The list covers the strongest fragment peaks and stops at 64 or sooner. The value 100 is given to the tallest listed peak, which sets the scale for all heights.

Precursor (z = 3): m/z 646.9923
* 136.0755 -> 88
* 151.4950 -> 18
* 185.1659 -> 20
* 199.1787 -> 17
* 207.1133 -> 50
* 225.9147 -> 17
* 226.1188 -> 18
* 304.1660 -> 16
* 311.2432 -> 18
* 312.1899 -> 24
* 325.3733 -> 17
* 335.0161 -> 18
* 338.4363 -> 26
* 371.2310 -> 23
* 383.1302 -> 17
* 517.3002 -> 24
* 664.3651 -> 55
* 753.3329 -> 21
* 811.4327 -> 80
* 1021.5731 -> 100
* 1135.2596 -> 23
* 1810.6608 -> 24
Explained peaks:
ion	m/z
y(4)	517.3002
y(5)	664.3651
y(6)	811.4327
y(8)	1021.5731
y(3)-NH3	371.2310
a(2)	207.1133
imm Y	136.0755
Hits:
1. FSDYNKYPLFFEQLK: very likely, 90%
Formula: C95H131N19O25
Calculated monoisotopic mass: 1937.9564 Da
Precursor mass error: -0.7 ppm
Backbone bonds with an ion: 4 of 14
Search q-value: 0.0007
Protein: LysM domain-containing protein (SAMN05444388_103230, A0A1M5KVG6)
Residues: 321-335
Precursor neutral mass: 1937.955 Da

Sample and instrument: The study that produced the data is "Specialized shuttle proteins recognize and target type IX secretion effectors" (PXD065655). The specimen is from Flavobacterium johnsoniae. The sample: strain: CJ1827 (streptomycin-resistant derivative of ATCC 17061); material: cell lysate; medium: Casitone Yeast Extract (CYE); extract: anti-GFP co-immunoprecipitation after DSSO cross-linking. The protease here was trypsin. The peptides were measured on Q Exactive Plus. Fragments with a clear isotope pattern were recalculated as singly charged ions.